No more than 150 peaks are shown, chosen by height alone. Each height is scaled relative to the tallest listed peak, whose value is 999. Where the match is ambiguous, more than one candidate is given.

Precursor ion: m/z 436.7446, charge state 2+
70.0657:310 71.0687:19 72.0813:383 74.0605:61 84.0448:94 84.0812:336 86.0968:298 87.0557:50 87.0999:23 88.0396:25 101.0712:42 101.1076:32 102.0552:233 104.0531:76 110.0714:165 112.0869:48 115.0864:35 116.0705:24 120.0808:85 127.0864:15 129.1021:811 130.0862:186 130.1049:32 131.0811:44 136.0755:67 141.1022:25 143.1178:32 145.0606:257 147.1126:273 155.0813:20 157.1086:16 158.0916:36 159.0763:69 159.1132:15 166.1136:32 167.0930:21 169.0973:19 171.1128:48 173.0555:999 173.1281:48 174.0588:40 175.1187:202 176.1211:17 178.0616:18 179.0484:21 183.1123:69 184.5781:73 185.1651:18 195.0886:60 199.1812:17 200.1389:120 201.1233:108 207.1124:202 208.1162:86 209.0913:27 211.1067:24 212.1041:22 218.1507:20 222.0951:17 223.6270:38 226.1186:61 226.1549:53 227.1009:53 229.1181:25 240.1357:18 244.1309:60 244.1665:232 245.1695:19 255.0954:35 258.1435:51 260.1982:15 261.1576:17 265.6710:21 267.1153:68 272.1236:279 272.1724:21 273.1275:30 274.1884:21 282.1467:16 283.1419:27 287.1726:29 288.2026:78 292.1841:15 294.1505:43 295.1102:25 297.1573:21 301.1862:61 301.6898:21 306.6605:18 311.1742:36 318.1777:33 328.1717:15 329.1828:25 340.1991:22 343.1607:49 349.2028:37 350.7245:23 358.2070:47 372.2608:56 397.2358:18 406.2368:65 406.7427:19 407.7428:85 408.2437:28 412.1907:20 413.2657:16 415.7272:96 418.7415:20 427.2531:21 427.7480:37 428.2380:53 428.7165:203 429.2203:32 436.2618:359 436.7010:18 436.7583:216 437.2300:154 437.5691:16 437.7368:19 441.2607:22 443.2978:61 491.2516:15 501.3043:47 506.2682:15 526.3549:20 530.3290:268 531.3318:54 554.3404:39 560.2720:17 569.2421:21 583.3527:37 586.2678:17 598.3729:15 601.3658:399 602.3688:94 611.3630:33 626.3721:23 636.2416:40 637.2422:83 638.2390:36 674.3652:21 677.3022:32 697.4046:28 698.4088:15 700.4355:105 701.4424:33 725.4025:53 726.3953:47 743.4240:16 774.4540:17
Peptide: (+43.01)-EVASAKPK
Confidence: 0.99
Chemical formula: C37H65N11O13 | Calculated mass: 871.4763 Da | Precursor error: -1.9 ppm | Matched intensity: 56% | Bond coverage: 7 of 7 | From protein: Deoxynucleoside triphosphate triphosphohydrolase SAMHD1 (SAMHD1, Q9Y3Z3) | Precursor neutral mass: 871.475 Da | Stretches of unproven order: none
Matched peaks:
147.1126  y1 +K
244.1665  y2 +P
372.2608  y3 +K
443.2978  y4 +A
530.3290  y5 +S
265.6710  y5++
601.3658  y6 +A
301.1862  y6++
700.4355  y7 +V
350.7245  y7++
173.0555  b1 +(+43.01)-E
272.1236  b2 +V
343.1607  b3 +A
129.1021  y1-H2O
130.0862  y1-NH3
226.1549  y2-H2O
583.3527  y6-H2O
292.1841  y6-H2O++
145.0606  a1
244.1309  a2
131.0811  internal AS-CO
143.1178  internal VA-CO
159.0763  internal AS
171.1128  internal VA
200.1389  internal AK
240.1357  internal VAS-H2O
258.1435  internal VAS
287.1726  internal SAK
329.1828  internal VASA
358.2070  internal ASAK
70.0657  immonium P
72.0813  immonium V
84.0448  immonium E-H2O
84.0812  immonium K-NH3
101.1076  immonium K
102.0552  immonium E
71.0687  immonium P isotope
130.1049  y1-H2O isotope
174.0588  b1 isotope
245.1695  y2 isotope
273.1275  b2 isotope
301.6898  y6++ isotope
531.3318  y5 isotope
602.3688  y6 isotope
701.4424  y7 isotope

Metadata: The sample was sourced from Homo sapiens. The sample: material: high-grade serous ovarian tumour tissue; clinical group: high-grade serous ovarian cancer. The proteins underwent trypsin digestion. MS/MS fragmentation: HCD.